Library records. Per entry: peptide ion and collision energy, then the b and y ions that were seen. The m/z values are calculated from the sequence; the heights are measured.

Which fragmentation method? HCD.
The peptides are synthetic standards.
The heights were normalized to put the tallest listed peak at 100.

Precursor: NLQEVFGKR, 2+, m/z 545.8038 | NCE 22
228.134;50 = b2, 356.193;25 = b3, 432.240;75 = y7(2+), 488.782;50 = y8(2+), 507.304;50 = y4
606.372;50 = y5, 735.415;75 = y6, 863.473;100 = y7

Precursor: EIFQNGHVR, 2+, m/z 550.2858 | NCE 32
175.119;21 = y1, 243.134;30 = b2, 274.187;14 = y2, 291.659;2 = y5(2+), 355.688;6 = y6(2+)
411.246;9 = y3, 429.222;55 = y7(2+), 468.268;32 = y4, 485.764;6 = y8(2+), 518.261;1 = b4
582.311;76 = y5, 710.369;58 = y6, 826.384;3 = b7, 857.438;100 = y7, 925.453;2 = b8

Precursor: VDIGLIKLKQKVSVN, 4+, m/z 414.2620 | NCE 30
133.061;74 = y1, 215.103;22 = b2, 232.129;5 = y2, 268.164;3 = y7(3+), 319.161;3 = y3
385.208;4 = b4, 418.230;3 = y4, 474.973;4 = b13(3+), 480.648;3 = y13(3+), 518.991;2 = y14(3+)
522.332;12 = y9(2+), 546.325;5 = y5, 578.874;15 = y10(2+), 618.906;4 = b11(2+), 635.416;9 = y11(2+)
663.927;100 = y12(2+), 674.383;6 = y6, 711.956;20 = b13(2+), 720.469;1 = y13(2+), 802.478;8 = y7
915.562;7 = y8, 1043.657;4 = y9

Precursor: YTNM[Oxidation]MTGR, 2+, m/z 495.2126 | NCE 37
175.119;39 = y1, 232.140;33 = y2, 265.118;20 = b2, 333.188;75 = y3, 379.161;6 = b3
464.229;100 = y4, 611.264;33 = y5, 725.307;45 = y6, 826.355;27 = y7

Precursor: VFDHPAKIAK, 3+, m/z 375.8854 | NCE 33
147.113;37 = y1, 218.150;32 = y2, 247.144;2 = b2, 314.213;10 = y6(2+), 331.234;20 = y3
382.742;24 = y7(2+), 398.211;4 = b7(2+), 440.256;5 = y8(2+), 459.329;12 = y4, 499.230;2 = b4
513.790;9 = y9(2+), 530.366;15 = y5, 627.419;100 = y6, 764.478;4 = y7, 879.505;2 = y8